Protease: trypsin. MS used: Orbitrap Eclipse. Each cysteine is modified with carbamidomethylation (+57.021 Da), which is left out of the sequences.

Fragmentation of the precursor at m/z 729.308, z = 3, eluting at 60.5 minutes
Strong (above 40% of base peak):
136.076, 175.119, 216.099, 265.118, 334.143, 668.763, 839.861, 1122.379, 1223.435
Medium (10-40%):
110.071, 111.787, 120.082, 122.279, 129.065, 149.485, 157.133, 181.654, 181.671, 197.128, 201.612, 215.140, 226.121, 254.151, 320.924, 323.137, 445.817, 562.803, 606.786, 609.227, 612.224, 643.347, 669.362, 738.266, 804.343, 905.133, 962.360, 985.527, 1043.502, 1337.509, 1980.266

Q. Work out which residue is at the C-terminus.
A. Arginine, symbol R.

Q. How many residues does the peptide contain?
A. 19 amino acid residues.

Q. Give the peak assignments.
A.
mz,ion
110.07,H immonium
129.07,internal AG
136.08,Y immonium
175.12,y1
197.13,internal TL-H2O
215.14,internal TL
216.10,b2
609.23,y5
612.22,y10++
668.76,y11++
738.27,y6
804.34,y14++
839.86,y15++
962.36,y8
1122.38,y9
1223.44,y10

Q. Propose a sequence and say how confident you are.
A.
1. TNYEAGTLLTCSHEGCGCR (confidence 0.99)

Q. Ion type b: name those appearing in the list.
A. b2.

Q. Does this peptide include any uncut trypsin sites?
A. None present.

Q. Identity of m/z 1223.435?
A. The peak at m/z 1223.435 comes from y10, that is, the last 10 residues (TCSHEGCGCR), charge 1+.